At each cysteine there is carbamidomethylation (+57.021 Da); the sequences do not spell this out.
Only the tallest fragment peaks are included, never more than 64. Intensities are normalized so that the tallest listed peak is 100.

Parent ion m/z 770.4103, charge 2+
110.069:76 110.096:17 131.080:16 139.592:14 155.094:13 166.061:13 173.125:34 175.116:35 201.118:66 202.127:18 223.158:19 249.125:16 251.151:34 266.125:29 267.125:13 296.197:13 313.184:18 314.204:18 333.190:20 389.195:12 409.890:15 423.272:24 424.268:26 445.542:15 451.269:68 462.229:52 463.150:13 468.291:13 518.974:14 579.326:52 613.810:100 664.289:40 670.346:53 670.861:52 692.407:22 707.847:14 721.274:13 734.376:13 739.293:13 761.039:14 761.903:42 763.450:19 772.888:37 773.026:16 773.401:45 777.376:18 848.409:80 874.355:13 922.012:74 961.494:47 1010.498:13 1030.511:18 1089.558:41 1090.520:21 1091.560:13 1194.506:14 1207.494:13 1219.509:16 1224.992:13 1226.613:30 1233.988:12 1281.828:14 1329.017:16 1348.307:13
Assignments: 110.07 Imm-H, 173.13 a2+, 175.12 y1+, 251.15 int LH, 266.13 int HQ, 296.20 b3-H2O+, 314.20 b3+, 333.19 y3+, 389.20 y7++, 423.27 a4+, 451.27 b4+, 462.23 y4+, 579.33 b5+, 613.81 y11++, 664.29 y6+, 670.35 y12++, 692.41 b6+, 761.90 prec-NH3++, 763.45 b7+, 777.38 y7+, 848.41 y8+, 961.49 y9+, 1089.56 y10+, 1226.61 y11+
Top candidate: TVLHQIALSDESAR
Assignment confidence: 0.99
Modifications: none | Precursor error: +0.5 ppm | Explained intensity: 55% | Bonds covered: 10 of 13 | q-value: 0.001 | Measured neutral mass: 1538.806 Da

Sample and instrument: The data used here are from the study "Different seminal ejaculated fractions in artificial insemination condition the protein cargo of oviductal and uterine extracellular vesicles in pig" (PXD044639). Organism(s): Sus scrofa domesticus. Recorded for this sample: strain: Large White x Landrace crossbred sows; time: day 6 after onset of estrus or insemination; method: Agilent 6550 Q-TOF, reversed-phase C18, positive ESI, auto MS/MS. For digestion, trypsin was used. The peptide ions were fragmented by CID.